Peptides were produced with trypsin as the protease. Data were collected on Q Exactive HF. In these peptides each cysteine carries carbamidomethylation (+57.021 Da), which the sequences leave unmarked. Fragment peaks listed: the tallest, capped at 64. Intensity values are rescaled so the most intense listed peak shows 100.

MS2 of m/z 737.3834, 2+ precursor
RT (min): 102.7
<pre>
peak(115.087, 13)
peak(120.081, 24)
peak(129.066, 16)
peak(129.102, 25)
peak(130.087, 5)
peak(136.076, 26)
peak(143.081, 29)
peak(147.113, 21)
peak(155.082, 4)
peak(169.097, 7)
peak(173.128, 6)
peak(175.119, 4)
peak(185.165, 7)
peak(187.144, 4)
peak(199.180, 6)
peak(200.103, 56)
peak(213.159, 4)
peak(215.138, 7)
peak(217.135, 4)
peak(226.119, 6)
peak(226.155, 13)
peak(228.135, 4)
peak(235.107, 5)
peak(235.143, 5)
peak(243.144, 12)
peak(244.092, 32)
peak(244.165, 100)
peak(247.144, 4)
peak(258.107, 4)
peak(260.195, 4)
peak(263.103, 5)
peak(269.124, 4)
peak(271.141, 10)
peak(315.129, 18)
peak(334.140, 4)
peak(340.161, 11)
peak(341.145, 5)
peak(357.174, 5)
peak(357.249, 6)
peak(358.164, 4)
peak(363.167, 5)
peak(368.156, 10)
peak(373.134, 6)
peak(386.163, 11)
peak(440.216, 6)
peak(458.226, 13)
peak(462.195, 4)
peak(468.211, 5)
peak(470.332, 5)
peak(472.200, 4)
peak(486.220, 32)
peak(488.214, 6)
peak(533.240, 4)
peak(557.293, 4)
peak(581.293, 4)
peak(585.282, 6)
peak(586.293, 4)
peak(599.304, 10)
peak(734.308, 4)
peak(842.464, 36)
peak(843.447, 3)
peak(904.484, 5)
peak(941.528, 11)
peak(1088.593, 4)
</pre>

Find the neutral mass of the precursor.
It comes to 1472.752 Da, via (m/z − 1.00728) × 2.

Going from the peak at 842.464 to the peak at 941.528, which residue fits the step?
The spacing comes out at 99.064. That corresponds to valine (V), residue mass 99.068.

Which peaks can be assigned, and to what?
y1 +K at 147.11 | y2 +P at 244.17 | y3 +I at 357.25 | y4 +L at 470.33 | y8 at 842.46 | y9 +V at 941.53 | y10 +F at 1088.59 | b2 +AA at 143.08 | b3 +G at 200.10 | b4 +A at 271.14 | b5 +D at 386.16 | b6 +F at 533.24 | y1-H2O at 129.10 | y1-NH3 at 130.09 | y2-H2O at 226.16 | b5-H2O at 368.16 | a2 at 115.09 | a4 at 243.14 | int(AG) at 129.07 | int(DF-CO) at 235.11 | int(GAD) at 244.09 | int(FV) at 247.14 | int(DF) at 263.10 | int(AGAD) at 315.13 | int(ADF) at 334.14 | int(GGEE) at 373.13 | immonium F at 120.08

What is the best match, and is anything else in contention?
1. AAGADFVGGEELIPK (99%)